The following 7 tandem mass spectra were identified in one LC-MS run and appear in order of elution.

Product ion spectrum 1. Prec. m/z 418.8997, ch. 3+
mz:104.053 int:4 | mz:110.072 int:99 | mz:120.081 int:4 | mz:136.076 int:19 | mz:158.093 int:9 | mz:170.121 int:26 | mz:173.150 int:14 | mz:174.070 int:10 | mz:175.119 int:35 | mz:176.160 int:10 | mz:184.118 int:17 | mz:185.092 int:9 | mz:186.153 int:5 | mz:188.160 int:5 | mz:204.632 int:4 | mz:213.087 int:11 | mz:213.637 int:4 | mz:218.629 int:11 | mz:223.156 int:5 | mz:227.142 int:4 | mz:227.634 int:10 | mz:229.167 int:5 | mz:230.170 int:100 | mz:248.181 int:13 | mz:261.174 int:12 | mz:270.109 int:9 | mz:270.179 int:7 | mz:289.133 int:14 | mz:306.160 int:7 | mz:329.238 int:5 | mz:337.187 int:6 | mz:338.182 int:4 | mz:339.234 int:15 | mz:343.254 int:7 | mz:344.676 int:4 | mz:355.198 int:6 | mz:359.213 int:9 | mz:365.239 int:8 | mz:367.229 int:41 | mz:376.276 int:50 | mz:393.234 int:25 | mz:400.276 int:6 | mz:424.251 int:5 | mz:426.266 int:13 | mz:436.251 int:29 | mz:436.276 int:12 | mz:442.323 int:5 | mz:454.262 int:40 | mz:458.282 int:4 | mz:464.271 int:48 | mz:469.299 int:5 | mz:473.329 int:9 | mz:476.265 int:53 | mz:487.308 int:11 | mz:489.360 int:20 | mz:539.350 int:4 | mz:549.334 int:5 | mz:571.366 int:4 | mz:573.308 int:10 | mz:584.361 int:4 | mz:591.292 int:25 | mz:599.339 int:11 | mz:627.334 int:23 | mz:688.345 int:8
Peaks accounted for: 175.119: y1 +R | 306.160: y2 +M | 476.265: y4 +GI | 591.292: y5 +D | 688.345: y6 +P | 344.676: y6++ | 367.229: b1 +[+229.1629]-H | 184.118: b1++ | 454.262: b2 +S | 227.634: b2++ | 158.093: y1-NH3 | 289.133: y2-NH3 | 436.251: b2-H2O | 218.629: b2-H2O++ | 549.334: b3-H2O | 339.234: a1 | 426.266: a2 | 539.350: a3 | 185.092: internal PD-CO | 213.087: internal PD | 270.109: internal PDG | 104.053: imm M | 110.072: imm H | 230.170: whole tag
First choice: [+229.1629]-HSLPDGIMR, probability 0.99
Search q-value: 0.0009 | Measured neutral mass: 1253.677 Da

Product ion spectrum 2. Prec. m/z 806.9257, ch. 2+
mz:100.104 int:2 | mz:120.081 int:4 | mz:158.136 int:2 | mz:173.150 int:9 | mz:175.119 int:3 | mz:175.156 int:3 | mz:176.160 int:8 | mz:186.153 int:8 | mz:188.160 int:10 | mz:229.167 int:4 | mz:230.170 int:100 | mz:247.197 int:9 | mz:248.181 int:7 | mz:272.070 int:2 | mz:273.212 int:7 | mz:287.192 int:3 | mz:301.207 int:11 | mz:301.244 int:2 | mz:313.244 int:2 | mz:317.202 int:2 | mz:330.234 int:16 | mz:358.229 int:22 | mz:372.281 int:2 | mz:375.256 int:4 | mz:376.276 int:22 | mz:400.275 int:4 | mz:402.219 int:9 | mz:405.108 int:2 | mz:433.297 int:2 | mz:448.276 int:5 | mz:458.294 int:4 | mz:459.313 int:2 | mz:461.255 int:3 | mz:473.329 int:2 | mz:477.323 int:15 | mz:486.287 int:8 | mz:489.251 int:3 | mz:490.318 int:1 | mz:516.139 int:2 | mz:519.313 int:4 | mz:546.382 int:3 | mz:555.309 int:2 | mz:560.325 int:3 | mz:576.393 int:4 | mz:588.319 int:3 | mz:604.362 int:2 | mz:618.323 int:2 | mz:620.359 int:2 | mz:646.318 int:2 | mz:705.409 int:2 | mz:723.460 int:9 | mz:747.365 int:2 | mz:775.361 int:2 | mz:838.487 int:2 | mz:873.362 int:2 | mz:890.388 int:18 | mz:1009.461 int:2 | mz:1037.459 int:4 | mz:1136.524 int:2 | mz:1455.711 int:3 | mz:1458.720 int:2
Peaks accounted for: 376.276: y1 +K[+229.1629] | 477.323: y2 +T | 576.393: y3 +V | 723.460: y4 +F | 838.487: y5 +D | 358.229: b1 +[+229.1629]-Q | 486.287: b2 +Q | 646.318: b3 +C[+57.0215] | 775.361: b4 +E | 890.388: b5 +D | 1037.459: b6 +F | 1136.524: b7 +V | 459.313: y2-H2O | 873.362: b5-NH3 | 330.234: a1 | 458.294: a2 | 618.323: a3 | 747.365: a4 | 1009.461: a6 | 405.108: internal C[+57.0215]ED | 120.081: imm F | 230.170: whole tag
First choice: [+229.1629]-QQC[+57.0215]EDFVTK[+229.1629], probability 0.99
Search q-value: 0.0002 | Protein match: Proteasome subunit beta (EMIHUDRAFT_432777, R1DW72) | Protein's organism: Emiliania huxleyi | Measured neutral mass: 1611.837 Da

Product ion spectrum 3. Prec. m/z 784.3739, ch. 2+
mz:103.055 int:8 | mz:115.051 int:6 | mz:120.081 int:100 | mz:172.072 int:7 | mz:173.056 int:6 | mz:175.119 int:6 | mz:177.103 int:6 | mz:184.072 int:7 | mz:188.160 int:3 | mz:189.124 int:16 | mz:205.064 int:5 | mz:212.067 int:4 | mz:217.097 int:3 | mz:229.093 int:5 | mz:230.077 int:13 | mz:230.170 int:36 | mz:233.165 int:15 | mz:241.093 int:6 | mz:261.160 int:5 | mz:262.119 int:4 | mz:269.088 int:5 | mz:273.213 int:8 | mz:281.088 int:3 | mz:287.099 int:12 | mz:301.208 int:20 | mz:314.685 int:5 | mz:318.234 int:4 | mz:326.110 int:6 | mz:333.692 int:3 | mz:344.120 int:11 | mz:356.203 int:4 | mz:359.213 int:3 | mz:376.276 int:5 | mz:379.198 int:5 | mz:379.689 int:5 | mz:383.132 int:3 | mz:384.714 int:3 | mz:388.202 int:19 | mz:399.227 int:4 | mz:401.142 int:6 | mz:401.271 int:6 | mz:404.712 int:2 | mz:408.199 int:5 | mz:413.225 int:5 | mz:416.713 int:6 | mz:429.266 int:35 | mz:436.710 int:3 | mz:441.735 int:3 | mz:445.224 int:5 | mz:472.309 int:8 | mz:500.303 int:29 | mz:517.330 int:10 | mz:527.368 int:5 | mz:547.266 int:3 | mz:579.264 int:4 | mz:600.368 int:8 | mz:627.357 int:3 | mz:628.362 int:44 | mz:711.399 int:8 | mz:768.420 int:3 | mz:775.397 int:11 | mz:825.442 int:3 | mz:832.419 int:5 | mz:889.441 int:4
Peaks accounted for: 189.124: y2 +LG | 301.208: b1 +[+229.1629]-A | 429.266: b2 +Q | 500.303: b3 +A | 628.362: b4 +Q | 775.397: b5 +M[+15.9949] | 832.419: b6 +G | 889.441: b7 +G | 711.399: b5-CH4SO | 768.420: b6-CH4SO | 825.442: b7-CH4SO | 273.213: a1 | 401.271: a2 | 472.309: a3 | 600.368: a4 | 115.051: internal GG | 172.072: internal GGG | 173.056: internal GD | 205.064: internal M[+15.9949]G | 229.093: internal GGGG | 230.077: internal GGD | 233.165: internal FL-CO | 261.160: internal FL | 262.119: internal GGF | 287.099: internal GGGD | 120.081: imm F | 230.170: whole tag
First choice: [+229.1629]-AQAQM[+15.9949]GGGGDGGFLG, probability 0.99
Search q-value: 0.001 | Measured neutral mass: 1566.733 Da

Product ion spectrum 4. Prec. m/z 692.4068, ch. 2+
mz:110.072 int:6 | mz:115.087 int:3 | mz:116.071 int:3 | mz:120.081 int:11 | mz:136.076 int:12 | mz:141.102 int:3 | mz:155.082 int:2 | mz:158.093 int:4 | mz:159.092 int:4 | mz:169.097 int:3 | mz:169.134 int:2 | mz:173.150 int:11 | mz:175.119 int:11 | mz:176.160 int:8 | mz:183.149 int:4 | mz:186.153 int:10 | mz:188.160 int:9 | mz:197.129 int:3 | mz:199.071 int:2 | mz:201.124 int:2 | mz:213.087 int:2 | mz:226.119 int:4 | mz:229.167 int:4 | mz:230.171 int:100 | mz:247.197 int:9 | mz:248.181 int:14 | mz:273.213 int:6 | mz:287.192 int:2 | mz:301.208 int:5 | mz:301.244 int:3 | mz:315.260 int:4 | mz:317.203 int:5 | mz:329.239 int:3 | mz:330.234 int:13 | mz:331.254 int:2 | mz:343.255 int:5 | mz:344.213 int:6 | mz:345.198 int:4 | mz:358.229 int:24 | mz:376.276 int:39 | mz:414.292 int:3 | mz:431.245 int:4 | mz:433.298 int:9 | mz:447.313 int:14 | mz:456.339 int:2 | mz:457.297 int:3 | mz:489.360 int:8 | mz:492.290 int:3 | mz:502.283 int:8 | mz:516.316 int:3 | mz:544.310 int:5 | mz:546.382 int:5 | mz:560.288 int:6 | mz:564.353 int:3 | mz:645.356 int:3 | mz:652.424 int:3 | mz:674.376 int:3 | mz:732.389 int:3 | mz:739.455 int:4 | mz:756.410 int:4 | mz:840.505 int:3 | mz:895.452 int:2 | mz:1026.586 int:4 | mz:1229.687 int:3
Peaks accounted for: 376.276: y1 +K[+229.1629] | 489.360: y2 +L | 652.424: y3 +Y | 739.455: y4 +S | 840.505: y5 +T | 1026.586: y6 +W | 358.229: b1 +[+229.1629]-Q | 544.310: b2 +W | 645.356: b3 +T | 732.389: b4 +S | 895.452: b5 +Y | 330.234: a1 | 516.316: a2 | 136.076: imm Y | 159.092: imm W | 230.171: whole tag
First choice: [+229.1629]-QWTSYLK[+229.1629], probability 0.99
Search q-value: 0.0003 | Measured neutral mass: 1382.799 Da

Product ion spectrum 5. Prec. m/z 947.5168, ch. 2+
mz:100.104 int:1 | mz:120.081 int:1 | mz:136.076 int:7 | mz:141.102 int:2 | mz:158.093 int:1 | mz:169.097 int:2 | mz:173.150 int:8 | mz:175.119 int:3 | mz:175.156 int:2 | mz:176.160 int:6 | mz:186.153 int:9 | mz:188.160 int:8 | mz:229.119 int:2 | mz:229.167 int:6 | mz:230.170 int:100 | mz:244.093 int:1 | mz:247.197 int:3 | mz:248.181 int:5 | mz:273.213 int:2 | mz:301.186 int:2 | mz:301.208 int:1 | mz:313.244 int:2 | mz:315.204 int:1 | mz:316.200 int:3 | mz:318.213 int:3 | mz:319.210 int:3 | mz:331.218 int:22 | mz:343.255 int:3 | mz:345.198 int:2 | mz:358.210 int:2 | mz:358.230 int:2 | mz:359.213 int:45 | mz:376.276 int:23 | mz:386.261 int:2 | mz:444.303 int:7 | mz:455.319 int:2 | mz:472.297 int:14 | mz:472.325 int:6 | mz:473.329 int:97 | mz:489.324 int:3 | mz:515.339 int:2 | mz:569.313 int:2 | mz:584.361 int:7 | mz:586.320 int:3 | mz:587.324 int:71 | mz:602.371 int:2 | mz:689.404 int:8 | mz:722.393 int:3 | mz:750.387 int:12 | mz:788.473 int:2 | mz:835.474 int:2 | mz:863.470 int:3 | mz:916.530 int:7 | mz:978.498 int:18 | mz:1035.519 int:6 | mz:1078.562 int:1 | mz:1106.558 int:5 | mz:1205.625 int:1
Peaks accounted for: 376.276: y1 +K[+229.1629] | 473.329: y2 +P | 602.371: y3 +E | 689.404: y4 +S | 788.473: y5 +V | 916.530: y7 +GA | 359.213: b1 +[+229.1629]-E | 472.297: b2 +L | 587.324: b3 +D | 750.387: b4 +Y | 863.470: b5 +L | 978.498: b6 +D | 1035.519: b7 +G | 1106.558: b8 +A | 1205.625: b9 +V | 455.319: y2-H2O | 584.361: y3-H2O | 569.313: b3-H2O | 331.218: a1 | 444.303: a2 | 722.393: a4 | 835.474: a5 | 1078.562: a8 | 229.119: internal LD | 244.093: internal DGA | 136.076: imm Y | 230.170: whole tag
First choice: [+229.1629]-ELDYLDGAVSEPK[+229.1629], probability 0.99
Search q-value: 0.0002 | Protein match: Phosphoglycerate kinase (PGK_1, R1FZ52) | Protein's organism: Emiliania huxleyi | Measured neutral mass: 1893.019 Da

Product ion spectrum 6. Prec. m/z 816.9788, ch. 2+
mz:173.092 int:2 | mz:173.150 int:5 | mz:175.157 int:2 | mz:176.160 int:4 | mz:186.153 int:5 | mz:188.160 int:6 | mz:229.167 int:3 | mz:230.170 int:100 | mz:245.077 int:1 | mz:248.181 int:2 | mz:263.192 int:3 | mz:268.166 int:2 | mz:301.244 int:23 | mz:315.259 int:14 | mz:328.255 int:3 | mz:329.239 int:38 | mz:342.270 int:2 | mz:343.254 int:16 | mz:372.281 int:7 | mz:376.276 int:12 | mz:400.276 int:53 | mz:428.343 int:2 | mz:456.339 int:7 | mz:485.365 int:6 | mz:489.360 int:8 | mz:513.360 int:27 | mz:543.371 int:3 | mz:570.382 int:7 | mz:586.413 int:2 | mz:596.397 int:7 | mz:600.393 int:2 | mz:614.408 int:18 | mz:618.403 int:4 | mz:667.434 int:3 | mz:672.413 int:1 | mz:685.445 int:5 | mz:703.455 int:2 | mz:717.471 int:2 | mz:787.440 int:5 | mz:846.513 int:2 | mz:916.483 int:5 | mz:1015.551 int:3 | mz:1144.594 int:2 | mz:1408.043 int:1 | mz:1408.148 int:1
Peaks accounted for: 376.276: y1 +K[+229.1629] | 489.360: y2 +L | 618.403: y3 +E | 717.471: y4 +V | 846.513: y5 +E | 343.254: b1 +[+229.1629]-I | 456.339: b2 +L | 543.371: b3 +S | 672.413: b4 +E | 787.440: b5 +D | 916.483: b6 +E | 1015.551: b7 +V | 1144.594: b8 +E | 600.393: y3-H2O | 315.259: a1 | 428.343: a2 | 230.170: whole tag
First choice: [+229.1629]-ILSEDEVELK[+229.1629], probability 0.99
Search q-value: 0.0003 | Protein match: Uncharacterized protein (EHUX00137_LOCUS22772, A0A7S3WHE7) | Protein's organism: Emiliania huxleyi | Measured neutral mass: 1631.943 Da

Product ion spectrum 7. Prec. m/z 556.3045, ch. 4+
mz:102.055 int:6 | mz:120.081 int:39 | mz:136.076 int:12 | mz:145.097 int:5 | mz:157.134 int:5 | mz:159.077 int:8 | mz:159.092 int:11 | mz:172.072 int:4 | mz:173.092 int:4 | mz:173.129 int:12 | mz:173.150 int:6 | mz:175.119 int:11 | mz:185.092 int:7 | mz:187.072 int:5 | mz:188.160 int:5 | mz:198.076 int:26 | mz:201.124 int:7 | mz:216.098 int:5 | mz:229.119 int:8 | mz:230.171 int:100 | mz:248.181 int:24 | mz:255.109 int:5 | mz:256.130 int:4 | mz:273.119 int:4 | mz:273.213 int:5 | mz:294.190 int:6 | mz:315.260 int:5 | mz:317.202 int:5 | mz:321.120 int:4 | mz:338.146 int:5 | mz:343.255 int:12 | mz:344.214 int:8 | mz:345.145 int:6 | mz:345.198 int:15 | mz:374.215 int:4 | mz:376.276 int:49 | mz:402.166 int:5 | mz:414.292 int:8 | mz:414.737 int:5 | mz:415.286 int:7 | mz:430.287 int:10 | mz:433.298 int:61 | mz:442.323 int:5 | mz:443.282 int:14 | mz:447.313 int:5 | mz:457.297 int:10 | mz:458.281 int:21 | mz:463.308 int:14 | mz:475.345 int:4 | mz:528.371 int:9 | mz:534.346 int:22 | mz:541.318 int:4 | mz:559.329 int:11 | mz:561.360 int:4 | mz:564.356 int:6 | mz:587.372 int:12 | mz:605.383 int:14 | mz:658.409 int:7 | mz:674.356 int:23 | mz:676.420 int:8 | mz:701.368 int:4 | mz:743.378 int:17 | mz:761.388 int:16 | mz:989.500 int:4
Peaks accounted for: 376.276: y1 +K[+229.1629] | 433.298: y2 +G | 534.346: y3 +T | 605.383: y4 +A | 676.420: y5 +A | 345.198: b1 +[+229.1629]-D | 458.281: b2 +I | 559.329: b3 +T | 674.356: b4 +D | 761.388: b5 +S | 989.500: b7 +LD | 415.286: y2-H2O | 587.372: y4-H2O | 294.190: y4-H2O++ | 658.409: y5-H2O | 541.318: b3-H2O | 743.378: b5-H2O | 317.202: a1 | 430.287: a2 | 255.109: internal GNT-H2O | 273.119: internal GNT | 230.171: whole tag
First choice: [+229.1629]-DITDSLDALGNTTAATGK[+229.1629], probability 0.99
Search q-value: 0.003 | Measured neutral mass: 2221.189 Da

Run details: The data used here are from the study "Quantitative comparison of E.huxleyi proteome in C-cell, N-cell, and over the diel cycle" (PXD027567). This one is from Emiliania huxleyi. Digestion of the proteins employed trypsin. Acquisition: HCD on Q Exactive HF.